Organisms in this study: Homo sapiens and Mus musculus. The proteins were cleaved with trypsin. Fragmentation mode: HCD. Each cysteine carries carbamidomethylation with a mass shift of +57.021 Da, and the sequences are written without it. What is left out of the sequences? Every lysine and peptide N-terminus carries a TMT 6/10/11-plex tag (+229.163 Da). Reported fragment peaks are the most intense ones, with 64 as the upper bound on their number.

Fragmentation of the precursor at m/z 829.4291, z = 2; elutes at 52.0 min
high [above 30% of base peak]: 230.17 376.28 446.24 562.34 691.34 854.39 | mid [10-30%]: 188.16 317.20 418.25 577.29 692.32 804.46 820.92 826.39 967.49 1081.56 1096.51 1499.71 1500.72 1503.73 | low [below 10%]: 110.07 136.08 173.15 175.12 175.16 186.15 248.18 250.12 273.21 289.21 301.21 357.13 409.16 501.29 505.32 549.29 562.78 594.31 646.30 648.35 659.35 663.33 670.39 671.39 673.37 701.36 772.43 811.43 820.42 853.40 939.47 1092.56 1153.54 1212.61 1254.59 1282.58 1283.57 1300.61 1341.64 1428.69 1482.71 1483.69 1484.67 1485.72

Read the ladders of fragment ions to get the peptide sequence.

A neutral mass of 1656.844 Da follows from the precursor at m/z 829.4291 with charge 2+.

y ions, from the C-terminus, starting at water plus a proton (19.018):
y1 376.28: +357.26 = K(+229.16)
y2 505.32: +129.04 = E
y3 562.34: +57.02 = G
y5 804.46: +242.12 = a gap that could be E + L/I, or N + Q
y7 1081.56: +277.10 = a gap that could be N + Y
y8 1212.61: +131.05 = M
y9 1341.64: +129.03 = E
Gap from the last y ion to MH+: 316.21 = S with the terminal +229.16

Stepping through the b ions from the N-terminus, beginning from a proton (1.007):
b1 317.20: +316.19 = S with the terminal +229.16
b2 446.24: +129.04 = E
b3 577.29: +131.05 = M
b5 854.39: +277.10 = a gap that could be N + Y
b7 1096.51: +242.12 = a gap that could be E + L/I, or N + Q
b8 1153.54: +57.03 = G
b9 1282.58: +129.04 = E
What remains between the final b ion and the whole peptide (MH+, less water)? 357.26 = K(+229.16)

What the steps support is SEM[277.10 Da][242.12 Da]GEK; they leave the rest open.

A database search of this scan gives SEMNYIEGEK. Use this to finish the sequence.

277.10 Da is NY, whose residues add up to 277.106.
242.12 Da is IE, whose residues add up to 242.127.
Its calculated mass is 1656.843 Da, and the precursor gives 1656.844.

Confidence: 99%
Matched peaks: Y immonium at 136.08 | tag ion at 230.17 | a1 at 289.21 | b1 at 317.20 | y1 at 376.28 | internal MNY at 409.16 | a2 at 418.25 | b2 at 446.24 | y2 at 505.32 | a3 at 549.29 | y3 at 562.34 | b3 at 577.29 | y4-H2O at 673.37 | y5 at 804.46 | precursor-H2O^2 at 820.42 | precursor-NH3^2 at 820.92 | a5 at 826.39 | b5 at 854.39 | y7 at 1081.56 | b7 at 1096.51 | b8 at 1153.54 | y8 at 1212.61 | a9 at 1254.59 | b9 at 1282.58 | y9 at 1341.64